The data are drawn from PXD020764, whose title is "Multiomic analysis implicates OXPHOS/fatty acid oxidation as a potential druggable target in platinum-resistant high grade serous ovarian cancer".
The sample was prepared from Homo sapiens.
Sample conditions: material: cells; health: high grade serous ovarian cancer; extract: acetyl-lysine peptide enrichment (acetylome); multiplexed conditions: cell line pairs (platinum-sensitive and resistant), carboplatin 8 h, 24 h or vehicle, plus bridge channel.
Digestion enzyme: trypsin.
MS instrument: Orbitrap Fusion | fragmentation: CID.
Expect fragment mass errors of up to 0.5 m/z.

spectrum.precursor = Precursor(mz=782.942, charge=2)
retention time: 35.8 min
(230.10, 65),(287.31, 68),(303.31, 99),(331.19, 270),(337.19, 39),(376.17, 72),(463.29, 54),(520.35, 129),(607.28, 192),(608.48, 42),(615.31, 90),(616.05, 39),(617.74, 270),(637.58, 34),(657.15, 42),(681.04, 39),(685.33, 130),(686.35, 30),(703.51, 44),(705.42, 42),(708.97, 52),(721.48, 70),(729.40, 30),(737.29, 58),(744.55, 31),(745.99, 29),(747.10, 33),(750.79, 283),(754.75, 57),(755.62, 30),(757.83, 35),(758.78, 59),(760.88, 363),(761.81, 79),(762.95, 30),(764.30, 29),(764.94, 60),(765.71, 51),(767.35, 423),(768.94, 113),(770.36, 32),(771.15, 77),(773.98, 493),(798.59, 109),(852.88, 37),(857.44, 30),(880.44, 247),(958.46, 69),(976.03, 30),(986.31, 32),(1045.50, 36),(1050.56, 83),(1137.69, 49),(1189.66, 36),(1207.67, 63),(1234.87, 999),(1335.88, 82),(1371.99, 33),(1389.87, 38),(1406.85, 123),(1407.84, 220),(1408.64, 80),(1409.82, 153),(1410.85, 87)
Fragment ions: 376.17 [y1 +K(+229.16)]; 463.29 [y2 +S]; 520.35 [y3 +G]; 607.28 [y4 +S]; 767.35 [y5 +C(+57.02)]; 880.44 [y6 +L]; 1050.56 [y7 +K(+42.01)]; 1137.69 [y8 +S]; 1234.87 [y9 +P]; 617.74 [y9^2+]; 331.19 [b1 +(+229.16)-T]; 685.33 [b4 +PSK(+42.01)]; 798.59 [b5 +L]; 958.46 [b6 +C(+57.02)]; 1045.50 [b7 +S]; 1189.66 [b9 +GS]; 303.31 [a1]; 773.98 [parent-H2O^2+]; 608.48 [y4 M+1]; 686.35 [b4 M+1]
Proposed peptides:
- (+229.16)-TPSK(+42.01)LC(+57.02)SGSK(+229.16), 99%
Theoretical neutral mass: 1563.8696 Da
Share of listed intensity explained: 55%
Bonds covered: 9 of 9
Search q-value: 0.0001
Measured neutral mass: 1563.869 Da
Residues the ladder does not order: none